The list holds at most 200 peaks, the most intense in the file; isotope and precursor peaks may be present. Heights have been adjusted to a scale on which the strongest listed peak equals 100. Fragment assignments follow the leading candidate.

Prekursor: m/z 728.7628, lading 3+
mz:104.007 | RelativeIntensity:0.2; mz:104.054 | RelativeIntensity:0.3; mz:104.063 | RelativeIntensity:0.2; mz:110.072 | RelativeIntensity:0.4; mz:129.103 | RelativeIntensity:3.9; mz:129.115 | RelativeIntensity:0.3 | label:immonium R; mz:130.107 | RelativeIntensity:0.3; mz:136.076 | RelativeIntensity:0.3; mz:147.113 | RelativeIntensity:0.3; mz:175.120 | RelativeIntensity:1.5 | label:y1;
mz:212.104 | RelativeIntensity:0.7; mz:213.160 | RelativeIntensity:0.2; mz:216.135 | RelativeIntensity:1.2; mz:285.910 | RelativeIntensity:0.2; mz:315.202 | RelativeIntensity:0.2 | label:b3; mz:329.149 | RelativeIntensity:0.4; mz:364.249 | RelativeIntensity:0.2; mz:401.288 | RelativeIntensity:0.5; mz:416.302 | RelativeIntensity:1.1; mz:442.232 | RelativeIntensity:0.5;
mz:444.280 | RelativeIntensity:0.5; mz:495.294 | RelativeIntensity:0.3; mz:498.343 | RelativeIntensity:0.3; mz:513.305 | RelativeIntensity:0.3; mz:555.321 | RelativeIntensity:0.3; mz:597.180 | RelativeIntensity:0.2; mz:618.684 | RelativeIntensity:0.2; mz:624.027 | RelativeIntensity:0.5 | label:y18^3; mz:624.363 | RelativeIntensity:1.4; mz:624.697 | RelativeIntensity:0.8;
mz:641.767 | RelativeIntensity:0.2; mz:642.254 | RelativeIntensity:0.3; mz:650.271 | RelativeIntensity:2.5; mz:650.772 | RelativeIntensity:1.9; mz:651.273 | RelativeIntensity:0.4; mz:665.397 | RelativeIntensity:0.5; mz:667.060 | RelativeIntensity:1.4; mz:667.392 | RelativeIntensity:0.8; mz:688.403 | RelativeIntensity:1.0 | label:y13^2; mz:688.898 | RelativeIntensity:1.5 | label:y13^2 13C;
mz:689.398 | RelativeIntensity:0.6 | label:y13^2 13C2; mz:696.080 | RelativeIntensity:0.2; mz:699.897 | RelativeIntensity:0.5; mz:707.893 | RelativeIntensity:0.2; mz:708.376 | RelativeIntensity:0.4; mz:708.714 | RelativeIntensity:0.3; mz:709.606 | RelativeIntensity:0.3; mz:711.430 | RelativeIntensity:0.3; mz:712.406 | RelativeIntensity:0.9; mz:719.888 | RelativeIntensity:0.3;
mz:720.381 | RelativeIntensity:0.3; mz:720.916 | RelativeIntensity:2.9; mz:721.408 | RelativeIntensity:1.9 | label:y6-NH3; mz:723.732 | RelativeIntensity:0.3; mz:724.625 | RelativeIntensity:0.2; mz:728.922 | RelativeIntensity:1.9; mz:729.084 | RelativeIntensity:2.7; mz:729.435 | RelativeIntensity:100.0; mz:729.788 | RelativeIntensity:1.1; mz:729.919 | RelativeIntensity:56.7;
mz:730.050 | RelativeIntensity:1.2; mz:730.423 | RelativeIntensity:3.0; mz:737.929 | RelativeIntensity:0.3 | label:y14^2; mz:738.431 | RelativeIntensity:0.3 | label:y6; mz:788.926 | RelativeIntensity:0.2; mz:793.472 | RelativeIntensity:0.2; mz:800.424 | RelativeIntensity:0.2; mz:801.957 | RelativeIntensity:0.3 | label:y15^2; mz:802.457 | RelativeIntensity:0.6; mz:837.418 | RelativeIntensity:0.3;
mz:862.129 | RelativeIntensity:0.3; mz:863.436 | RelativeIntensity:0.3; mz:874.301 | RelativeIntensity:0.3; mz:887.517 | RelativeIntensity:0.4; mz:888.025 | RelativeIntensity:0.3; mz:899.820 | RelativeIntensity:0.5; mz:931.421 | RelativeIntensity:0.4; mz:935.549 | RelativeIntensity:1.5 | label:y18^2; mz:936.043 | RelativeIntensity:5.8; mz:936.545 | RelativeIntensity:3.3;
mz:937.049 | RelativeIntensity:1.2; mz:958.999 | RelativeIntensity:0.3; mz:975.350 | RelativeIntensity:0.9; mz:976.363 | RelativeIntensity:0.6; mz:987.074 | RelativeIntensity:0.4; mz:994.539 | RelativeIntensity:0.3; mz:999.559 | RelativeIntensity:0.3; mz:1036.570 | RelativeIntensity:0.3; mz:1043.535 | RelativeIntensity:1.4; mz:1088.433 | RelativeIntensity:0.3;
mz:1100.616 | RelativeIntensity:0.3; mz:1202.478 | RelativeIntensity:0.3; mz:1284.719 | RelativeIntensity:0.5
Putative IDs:
  VSKPGLQVPVGEAAINPVPRR, strong
Modifications: none
Elemental formula: C97H166N30O27
Precursor error: +5.8 ppm
Matched intensity: 4%
Bond coverage: 6 of 20
Species: Acididesulfobacillus acetoxydans
Stretches of unproven order: V1-K3, P4-L6, P9-I15, N16-R20

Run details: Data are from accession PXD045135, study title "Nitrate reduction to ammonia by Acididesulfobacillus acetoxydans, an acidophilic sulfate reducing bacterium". Sample origin: Acididesulfobacillus acetoxydans. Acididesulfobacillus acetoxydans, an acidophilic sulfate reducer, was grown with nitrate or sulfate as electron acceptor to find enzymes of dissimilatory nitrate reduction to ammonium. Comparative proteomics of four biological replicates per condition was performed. Sample conditions: strain: DSM 29876; material: cells; medium: anoxic basal medium with glycerol and yeast extract; time: mid-exponential phase; treatment: sulfate as electron acceptor (20 mM sulfate). Cleavage enzyme: trypsin. Data were collected with HCD fragmentation on Orbitrap Exploris 480.